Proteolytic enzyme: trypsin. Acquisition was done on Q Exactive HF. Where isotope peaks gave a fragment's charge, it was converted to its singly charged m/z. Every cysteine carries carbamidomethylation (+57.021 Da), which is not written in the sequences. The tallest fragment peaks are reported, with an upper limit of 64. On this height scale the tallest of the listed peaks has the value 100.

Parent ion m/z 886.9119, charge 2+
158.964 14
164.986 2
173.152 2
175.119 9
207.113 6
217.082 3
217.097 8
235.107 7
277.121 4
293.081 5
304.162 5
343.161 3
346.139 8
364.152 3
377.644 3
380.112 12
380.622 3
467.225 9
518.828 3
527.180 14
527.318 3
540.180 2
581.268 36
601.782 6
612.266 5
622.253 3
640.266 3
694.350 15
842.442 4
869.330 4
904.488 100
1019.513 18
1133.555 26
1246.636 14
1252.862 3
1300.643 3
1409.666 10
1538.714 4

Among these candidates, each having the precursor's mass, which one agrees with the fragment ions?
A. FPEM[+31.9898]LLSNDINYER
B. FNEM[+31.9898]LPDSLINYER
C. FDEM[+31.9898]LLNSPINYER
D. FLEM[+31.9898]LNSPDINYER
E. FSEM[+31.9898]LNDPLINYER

Option E: FSEM[+31.9898]LNDPLINYER.

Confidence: strong, 90%
Annotated peaks:
904.488: y7+
581.268: y4+
1133.555: y9+
1019.513: y8+
694.350: y5+
527.180: b4+
1246.636: y10+
380.112: int SEM[+31.9898]
1409.666: y11+
467.225: y3+
175.119: y1+
217.097: b2-H2O+
346.139: b3-H2O+
235.107: b2+
207.113: a2+
293.081: int EM[+31.9898]
304.162: y2+
612.266: a5+
277.121: int M[+31.9898]L
869.330: b7+
1538.714: y12+
622.253: b5-H2O+
364.152: b3+
217.082: int SE
640.266: b5+
343.161: int LND